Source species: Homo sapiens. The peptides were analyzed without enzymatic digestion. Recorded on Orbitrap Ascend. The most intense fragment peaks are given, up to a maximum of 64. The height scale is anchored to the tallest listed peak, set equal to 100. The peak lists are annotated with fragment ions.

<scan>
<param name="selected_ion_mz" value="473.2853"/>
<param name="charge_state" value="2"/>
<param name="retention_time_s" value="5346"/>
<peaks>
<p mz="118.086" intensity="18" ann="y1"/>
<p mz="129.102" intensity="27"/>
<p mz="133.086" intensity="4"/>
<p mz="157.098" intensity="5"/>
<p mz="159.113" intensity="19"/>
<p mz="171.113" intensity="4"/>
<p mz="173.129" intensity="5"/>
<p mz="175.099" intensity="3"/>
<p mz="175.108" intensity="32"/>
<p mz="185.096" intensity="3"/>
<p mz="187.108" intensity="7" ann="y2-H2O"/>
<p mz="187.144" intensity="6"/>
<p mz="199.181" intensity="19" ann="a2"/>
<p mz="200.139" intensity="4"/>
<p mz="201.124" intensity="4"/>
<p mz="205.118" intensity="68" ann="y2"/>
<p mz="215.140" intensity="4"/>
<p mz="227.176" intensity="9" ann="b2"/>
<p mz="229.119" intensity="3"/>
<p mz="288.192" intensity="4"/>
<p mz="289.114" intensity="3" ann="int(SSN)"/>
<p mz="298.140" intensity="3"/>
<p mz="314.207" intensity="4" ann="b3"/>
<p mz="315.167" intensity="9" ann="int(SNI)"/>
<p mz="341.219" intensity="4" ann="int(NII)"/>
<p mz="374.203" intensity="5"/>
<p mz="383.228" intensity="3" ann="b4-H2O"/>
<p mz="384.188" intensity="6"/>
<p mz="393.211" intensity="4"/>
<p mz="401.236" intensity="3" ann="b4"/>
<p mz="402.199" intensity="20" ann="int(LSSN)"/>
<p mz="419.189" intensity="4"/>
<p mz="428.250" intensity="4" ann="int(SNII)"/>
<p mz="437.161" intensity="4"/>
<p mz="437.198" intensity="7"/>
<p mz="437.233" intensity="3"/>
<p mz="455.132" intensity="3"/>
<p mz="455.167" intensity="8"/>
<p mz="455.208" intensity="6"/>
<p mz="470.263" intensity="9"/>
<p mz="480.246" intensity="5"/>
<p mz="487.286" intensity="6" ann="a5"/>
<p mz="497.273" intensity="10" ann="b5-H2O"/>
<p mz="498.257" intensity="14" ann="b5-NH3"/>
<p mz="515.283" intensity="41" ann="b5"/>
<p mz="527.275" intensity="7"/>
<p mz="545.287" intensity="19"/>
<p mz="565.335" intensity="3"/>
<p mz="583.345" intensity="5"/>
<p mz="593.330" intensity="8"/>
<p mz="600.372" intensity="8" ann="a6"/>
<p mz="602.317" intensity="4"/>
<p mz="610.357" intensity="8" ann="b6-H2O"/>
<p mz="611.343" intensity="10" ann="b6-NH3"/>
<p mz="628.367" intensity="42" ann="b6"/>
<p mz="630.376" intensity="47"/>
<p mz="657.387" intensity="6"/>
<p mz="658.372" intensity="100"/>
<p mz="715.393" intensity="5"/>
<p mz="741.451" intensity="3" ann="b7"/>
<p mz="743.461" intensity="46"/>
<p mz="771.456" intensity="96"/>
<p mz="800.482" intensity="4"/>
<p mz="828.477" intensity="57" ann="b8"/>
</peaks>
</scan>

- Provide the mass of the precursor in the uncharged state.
  Result 944.556 Da; calc: (m/z − 1.00728) × 2.

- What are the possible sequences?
  1) ILSSNIISV - high

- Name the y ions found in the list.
  y1 and y2.

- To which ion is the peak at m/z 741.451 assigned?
  The ion at m/z 741.451 is b7, corresponding to the first 7 residues (ILSSNII), charge 1+.

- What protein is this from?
  Choline transporter-like protein 4 (SLC44A4, Q53GD3), residues 95 to 103.

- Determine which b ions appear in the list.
  b2, b3, b4, b5, b6, b7 and b8.